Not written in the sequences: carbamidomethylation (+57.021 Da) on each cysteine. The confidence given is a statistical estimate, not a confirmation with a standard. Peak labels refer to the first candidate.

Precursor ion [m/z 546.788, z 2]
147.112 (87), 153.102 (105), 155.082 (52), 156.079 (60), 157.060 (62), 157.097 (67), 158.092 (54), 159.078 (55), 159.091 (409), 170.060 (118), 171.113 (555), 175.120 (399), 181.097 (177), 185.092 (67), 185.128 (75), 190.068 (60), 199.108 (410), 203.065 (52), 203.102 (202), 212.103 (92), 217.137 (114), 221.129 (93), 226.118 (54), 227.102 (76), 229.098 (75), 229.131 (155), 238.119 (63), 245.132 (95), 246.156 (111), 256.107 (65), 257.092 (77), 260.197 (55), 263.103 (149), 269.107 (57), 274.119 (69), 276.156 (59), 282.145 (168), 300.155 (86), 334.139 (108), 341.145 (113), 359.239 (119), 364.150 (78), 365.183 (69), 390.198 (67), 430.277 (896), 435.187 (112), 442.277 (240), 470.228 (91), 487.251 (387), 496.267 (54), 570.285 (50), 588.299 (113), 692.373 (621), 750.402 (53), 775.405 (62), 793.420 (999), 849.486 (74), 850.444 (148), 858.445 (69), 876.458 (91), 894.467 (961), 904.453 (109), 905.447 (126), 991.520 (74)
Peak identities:
793.420: y7
894.467: y8
430.277: y4
692.373: y6
171.113: a2
199.108: b2
175.120: y1
203.102: int. TT
181.097: b2-H2O
282.145: b3-H2O
229.131: y2-NH3
263.103: int. FD
359.239: y3
435.187: int. TFDA
246.156: y2
334.139: int. FDA
876.458: y8-H2O
300.155: b3
364.150: int. TFD
185.128: int. AI
991.520: y9
185.092: int. TT-H2O
775.405: y7-H2O
496.267: y9(2+)
158.092: y1-NH3
Leading candidate: TPTTFDAIAR
Estimated confidence: 99%
Mods: none
Matched intensity: 64%
Cleavages seen: 8 of 9
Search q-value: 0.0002
Source protein: NADPH--cytochrome P450 reductase (cprA, A0A175W4I6)
Peptide ends: one end was not made by the enzyme

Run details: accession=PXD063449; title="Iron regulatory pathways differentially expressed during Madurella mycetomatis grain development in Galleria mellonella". The sample originates from Madurella mycetomatis. Sample details: strain: MM55; material: mycelia; treatment: iron limitation; time: 7 days; medium: iron-deplete yeast nitrogen base with glucose and glutamine, pH 6.5; extract: SDS lysate, FASP tryptic digest. The proteins were cleaved with trypsin. Fragmentation by HCD; spectra measured on Q Exactive.